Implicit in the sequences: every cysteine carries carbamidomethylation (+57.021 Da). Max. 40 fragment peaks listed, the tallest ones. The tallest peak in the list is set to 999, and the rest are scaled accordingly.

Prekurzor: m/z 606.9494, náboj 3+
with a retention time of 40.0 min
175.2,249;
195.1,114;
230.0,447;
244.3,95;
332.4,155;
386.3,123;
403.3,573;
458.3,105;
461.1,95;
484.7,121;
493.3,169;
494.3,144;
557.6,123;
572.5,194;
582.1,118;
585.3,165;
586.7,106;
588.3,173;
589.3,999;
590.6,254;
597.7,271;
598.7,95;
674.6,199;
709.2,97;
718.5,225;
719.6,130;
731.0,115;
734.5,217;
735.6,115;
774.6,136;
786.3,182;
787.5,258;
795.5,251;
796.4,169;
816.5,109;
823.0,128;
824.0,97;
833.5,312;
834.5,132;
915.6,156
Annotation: 175.2 y1, 230.0 b2, 332.4 y2, 386.3 y3-NH3, 403.3 y3, 458.3 b8²⁺, 589.3 y4, 709.2 b12²⁺, 718.5 y5, 719.6 y5 iso1, 786.3 b7, 795.5 y13²⁺, 823.0 b14²⁺, 833.5 y6, 834.5 y6 iso1, 915.6 b8
Call: TQSKPEDEADEWAR(+0.98)R
Match confidence: 90%
Calculated monoisotopic mass: 1817.8180 Da
Error: +4.6 ppm
Share of listed intensity explained: 54%
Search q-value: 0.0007
Organism: Mus musculus

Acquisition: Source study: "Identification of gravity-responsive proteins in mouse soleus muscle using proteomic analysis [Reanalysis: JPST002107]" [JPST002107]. The sample originates from Mus musculus. Enzyme: trypsin. Acquired on LTQ Orbitrap Elite with CID. Fragments were measured at unit resolution, so match them within 0.5 m/z.